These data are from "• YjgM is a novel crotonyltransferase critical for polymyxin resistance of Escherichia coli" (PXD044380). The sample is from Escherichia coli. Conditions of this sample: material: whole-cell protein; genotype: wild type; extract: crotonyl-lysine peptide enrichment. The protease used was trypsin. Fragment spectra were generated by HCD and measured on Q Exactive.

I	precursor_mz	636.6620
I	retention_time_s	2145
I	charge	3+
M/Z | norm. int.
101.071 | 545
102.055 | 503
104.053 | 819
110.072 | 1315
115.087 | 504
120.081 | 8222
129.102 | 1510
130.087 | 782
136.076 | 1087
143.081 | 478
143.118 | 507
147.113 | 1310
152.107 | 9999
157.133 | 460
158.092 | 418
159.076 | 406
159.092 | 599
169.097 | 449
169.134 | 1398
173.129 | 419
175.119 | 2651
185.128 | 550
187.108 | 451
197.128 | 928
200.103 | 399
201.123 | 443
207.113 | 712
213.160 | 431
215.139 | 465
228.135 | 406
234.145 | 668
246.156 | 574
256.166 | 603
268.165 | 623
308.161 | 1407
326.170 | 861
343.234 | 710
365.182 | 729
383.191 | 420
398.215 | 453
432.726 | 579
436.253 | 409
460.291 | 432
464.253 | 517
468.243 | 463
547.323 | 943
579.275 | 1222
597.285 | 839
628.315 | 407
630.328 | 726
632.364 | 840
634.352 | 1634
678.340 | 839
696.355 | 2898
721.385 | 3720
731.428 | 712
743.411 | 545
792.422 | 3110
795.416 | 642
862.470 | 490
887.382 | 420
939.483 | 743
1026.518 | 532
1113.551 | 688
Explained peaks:
mz,ion
175.119,y1
246.156,y2
460.291,y4
547.323,y5
634.352,y6
721.385,y7
792.422,y8
939.483,y9
1026.518,y10
1113.551,y11
326.170,b2
383.191,b3
597.285,b5
696.355,b6
795.416,b7
398.215,b7^2+
158.092,y1-NH3
308.161,b2-H2O
365.182,b3-H2O
464.253,b4-H2O
579.275,b5-H2O
678.340,b6-H2O
432.726,b8-H2O^2+
102.055,a1
157.133,LA-CO internal
159.076,AS internal
169.097,VS-H2O internal
185.128,LA internal
187.108,VS internal
197.128,TL-H2O internal
215.139,TL internal
468.243,K[Crotonyl]GVD internal
120.081,imm(F)
Sequences that fit: {"EK[Crotonyl]GVDVVSSFASSSTLAR": "99%"}
Calculated mass: 1906.9636 Da
Precursor mass error: +0.3 ppm
Explained intensity: 56%
Backbone bonds with an ion: 14 of 17
Protein's organism: Escherichia coli
Neutral mass: 1906.964 Da